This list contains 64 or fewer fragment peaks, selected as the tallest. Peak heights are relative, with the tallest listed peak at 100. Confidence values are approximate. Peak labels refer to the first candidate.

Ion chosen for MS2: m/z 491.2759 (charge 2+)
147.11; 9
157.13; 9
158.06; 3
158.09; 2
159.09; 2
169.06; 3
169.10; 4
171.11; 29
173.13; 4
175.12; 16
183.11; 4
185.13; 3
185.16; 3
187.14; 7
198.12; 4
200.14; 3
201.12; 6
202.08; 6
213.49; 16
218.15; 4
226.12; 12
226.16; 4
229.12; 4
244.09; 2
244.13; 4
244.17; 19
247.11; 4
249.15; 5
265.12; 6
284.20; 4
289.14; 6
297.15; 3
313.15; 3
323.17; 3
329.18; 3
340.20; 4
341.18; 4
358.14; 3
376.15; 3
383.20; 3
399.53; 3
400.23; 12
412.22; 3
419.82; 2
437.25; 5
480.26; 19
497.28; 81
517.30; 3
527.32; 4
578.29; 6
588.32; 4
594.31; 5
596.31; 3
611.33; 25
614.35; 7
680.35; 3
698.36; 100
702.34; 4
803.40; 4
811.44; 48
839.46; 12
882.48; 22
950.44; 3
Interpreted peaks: 157.13 is int. AI-CO; 158.09 is y1-NH3; 171.11 is b2; 173.13 is int. IS-CO; 175.12 is y1; 183.11 is int. IS-H2O; 185.13 is int. AI; 198.12 is int. PQ-CO; 201.12 is int. IS; 202.08 is int. SN; 226.12 is int. PQ; 249.15 is y4²⁺; 284.20 is b3; 323.17 is int. PPQ; 383.20 is y3-NH3; 400.23 is y3; 412.22 is int. ISNP; 480.26 is y4-NH3; 497.28 is y4; 611.33 is y5; 680.35 is y6-H2O; 698.36 is y6; 811.44 is y7; 882.48 is y8
Call: VAISNPPQR (confidence 99%)
PTMs: none
Monoisotopic mass: 980.5403 Da
Precursor error: -3.1 ppm
Explained intensity: 69%
Backbone bonds with an ion: 7 of 8
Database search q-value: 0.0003
Observed mass: 980.537 Da
Residues whose order the peaks leave open: P7-Q8

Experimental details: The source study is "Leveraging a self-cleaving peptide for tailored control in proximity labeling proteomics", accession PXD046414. In terms of species, the sample is from Homo sapiens. Sample details: material: cells; extract: streptavidin pull-down of biotinylated proteins. The enzyme used for digestion was trypsin. Data acquired on Q Exactive HF. Charge deconvolution was applied to those fragments whose charge was readable.